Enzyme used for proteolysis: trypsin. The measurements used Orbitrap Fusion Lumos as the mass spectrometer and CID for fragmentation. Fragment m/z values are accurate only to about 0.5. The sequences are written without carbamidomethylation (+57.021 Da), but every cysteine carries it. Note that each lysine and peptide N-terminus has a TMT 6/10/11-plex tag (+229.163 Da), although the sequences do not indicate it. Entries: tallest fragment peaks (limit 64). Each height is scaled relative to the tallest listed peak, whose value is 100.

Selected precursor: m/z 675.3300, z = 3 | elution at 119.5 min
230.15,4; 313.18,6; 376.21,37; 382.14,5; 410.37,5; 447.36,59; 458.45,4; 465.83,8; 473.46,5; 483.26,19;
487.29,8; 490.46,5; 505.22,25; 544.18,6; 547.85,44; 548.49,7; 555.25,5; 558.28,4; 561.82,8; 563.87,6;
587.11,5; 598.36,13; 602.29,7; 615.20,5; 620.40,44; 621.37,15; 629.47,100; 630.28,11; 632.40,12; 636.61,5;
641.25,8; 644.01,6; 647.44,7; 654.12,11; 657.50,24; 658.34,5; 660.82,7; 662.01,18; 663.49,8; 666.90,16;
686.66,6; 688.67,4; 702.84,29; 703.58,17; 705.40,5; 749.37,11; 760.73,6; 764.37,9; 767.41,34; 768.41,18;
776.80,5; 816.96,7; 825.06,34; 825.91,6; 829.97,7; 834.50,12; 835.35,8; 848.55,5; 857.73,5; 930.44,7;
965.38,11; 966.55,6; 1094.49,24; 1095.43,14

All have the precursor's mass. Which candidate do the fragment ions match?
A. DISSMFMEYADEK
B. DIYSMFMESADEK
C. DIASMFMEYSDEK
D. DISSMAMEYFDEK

It is D, DISSMAMEYFDEK.

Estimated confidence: 0.99
Ion assignments:
376.21: y1
458.45: b2
465.83: y5(2+)
483.26: b7(2+)
487.29: y2-H2O
505.22: y2
547.85: b8(2+)
602.29: y3-H2O
620.40: y3
621.37: y3 M+1
629.47: b9(2+)
632.40: b4
702.84: b10(2+)
749.37: y4-H2O
767.41: y4
768.41: y4 M+1
825.06: b12(2+)
834.50: b6
930.44: y5
965.38: b7
966.55: b7 M+1
1094.49: b8
1095.43: b8 M+1